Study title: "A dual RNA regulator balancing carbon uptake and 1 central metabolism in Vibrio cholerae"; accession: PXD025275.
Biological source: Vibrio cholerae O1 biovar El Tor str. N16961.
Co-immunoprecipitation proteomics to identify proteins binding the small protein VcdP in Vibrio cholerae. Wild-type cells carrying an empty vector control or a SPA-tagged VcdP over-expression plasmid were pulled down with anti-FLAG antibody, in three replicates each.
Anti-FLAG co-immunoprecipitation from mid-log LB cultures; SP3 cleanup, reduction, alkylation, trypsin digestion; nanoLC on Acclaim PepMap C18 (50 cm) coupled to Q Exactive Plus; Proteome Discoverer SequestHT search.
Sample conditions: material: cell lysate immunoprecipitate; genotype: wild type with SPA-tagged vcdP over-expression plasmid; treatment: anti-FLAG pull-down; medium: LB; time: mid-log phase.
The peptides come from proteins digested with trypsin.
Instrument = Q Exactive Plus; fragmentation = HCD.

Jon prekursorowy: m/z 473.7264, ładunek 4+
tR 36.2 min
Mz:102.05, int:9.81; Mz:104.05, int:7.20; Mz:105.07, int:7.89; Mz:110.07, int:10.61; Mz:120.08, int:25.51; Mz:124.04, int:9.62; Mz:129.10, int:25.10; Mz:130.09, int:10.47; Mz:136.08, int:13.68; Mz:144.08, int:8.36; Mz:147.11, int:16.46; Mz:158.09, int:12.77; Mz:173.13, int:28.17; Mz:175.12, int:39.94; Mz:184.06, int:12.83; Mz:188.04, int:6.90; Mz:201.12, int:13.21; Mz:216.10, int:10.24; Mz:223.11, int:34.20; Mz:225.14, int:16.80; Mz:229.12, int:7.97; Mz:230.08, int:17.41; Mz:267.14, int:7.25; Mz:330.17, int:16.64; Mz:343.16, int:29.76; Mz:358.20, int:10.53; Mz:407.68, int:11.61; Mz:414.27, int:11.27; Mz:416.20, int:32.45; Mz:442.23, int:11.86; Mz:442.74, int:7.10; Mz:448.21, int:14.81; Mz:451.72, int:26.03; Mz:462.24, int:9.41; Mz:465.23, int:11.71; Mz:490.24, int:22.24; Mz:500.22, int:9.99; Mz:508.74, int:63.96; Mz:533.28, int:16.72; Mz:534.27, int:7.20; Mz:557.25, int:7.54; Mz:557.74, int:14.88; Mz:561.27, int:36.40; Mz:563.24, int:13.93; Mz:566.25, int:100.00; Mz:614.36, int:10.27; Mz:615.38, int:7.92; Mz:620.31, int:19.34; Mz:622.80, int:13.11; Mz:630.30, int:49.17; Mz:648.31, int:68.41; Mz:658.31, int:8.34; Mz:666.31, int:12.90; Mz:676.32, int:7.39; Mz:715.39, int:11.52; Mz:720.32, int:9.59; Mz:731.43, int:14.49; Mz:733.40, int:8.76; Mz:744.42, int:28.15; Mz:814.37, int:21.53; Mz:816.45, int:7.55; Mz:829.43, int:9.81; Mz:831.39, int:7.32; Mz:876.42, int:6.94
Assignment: ARDFASIDNAP(+15.99)EERER - 70%
Precursor neutral mass: 1890.876 Da
Fragment matches: 175.12 y1; 831.39 y6; 416.20 y6++; 451.72 y7++; 508.74 y8++; 566.25 y9++; 622.80 y10++; 666.31 y11++; 490.24 b4; 561.27 b5; 648.31 b6; 876.42 b8; 158.09 y1-NH3; 814.37 y6-NH3; 407.68 y6-NH3++; 500.22 y8-NH3++; 557.74 y9-NH3++; 630.30 b6-H2O; 462.24 a4; 533.28 a5; 620.31 a6; 173.13 internal SI-CO; 201.12 internal SI; 229.12 internal ID; 230.08 internal DN; 343.16 internal IDN; 102.05 imm. E; 120.08 imm. F